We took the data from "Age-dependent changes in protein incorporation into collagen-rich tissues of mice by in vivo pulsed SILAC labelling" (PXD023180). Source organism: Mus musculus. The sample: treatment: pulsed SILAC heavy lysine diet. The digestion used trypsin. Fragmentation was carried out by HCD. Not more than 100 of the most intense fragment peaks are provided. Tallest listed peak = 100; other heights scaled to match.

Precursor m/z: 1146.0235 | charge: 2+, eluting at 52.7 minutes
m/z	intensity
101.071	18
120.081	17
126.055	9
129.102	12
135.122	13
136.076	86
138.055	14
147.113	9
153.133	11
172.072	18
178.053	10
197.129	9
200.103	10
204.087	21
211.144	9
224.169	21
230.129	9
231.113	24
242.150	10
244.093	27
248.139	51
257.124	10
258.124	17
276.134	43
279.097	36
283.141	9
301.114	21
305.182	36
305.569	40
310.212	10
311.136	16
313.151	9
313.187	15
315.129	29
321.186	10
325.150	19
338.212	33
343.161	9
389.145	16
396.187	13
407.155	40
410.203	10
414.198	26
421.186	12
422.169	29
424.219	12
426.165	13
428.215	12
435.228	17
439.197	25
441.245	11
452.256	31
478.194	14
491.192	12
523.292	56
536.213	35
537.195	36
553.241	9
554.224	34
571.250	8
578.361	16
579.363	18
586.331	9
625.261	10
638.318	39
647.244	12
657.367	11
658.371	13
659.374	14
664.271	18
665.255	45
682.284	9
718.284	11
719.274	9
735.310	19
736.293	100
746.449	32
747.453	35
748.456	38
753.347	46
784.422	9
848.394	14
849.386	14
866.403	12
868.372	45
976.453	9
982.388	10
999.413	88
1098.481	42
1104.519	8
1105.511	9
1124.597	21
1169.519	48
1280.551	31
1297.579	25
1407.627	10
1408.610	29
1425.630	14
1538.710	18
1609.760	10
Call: QFYDQALQQAVMDDDANNAK[Label:13C(6)] (prob. 0.99)
PTMs: a heavy SILAC label on K20; Elemental formula: C90[13C]6H145N27O36S; Precursor mass error: +2.5 ppm; Share of listed intensity explained: 70%; Protein's organism: Mus musculus
Peaks accounted for: 153.133 (y1); 224.169 (y2); 338.212 (y3); 452.256 (y4); 523.292 (y5); 638.318 (y6); 868.372 (y8); 999.413 (y9); 1098.481 (y10); 1169.519 (y11); 1297.579 (y12); 1425.630 (y13); 1609.760 (y15); 276.134 (b2); 439.197 (b3); 554.224 (b4); 682.284 (b5); 866.403 (b7); 135.122 (y1-H2O); 321.186 (y3-NH3); 435.228 (y4-NH3); 982.388 (y9-NH3); 1280.551 (y12-NH3); 1407.627 (y13-H2O); 1408.610 (y13-NH3); 258.124 (b2-H2O); 421.186 (b3-H2O); 422.169 (b3-NH3); 536.213 (b4-H2O); 537.195 (b4-NH3); 664.271 (b5-H2O); 665.255 (b5-NH3); 735.310 (b6-H2O); 736.293 (b6-NH3); 848.394 (b7-H2O); 976.453 (b8-H2O); 1104.519 (b9-H2O); 101.071 (a1); 248.139 (a2); 200.103 (int QA); 231.113 (int VM); 242.150 (int LQ); 244.093 (int DQ); 257.124 (int QQ); 279.097 (int YD); 283.141 (int FY-CO); 301.114 (int DAN); 311.136 (int FY); 313.187 (int QAL); 315.129 (int DQA); 407.155 (int YDQ); 426.165 (int FYD); 428.215 (int DQAL); 441.245 (int QALQ); 478.194 (int YDQA); 120.081 (imm F); 136.076 (imm Y); 849.386 (b7-H2O iso1); 1105.511 (b9-H2O iso1)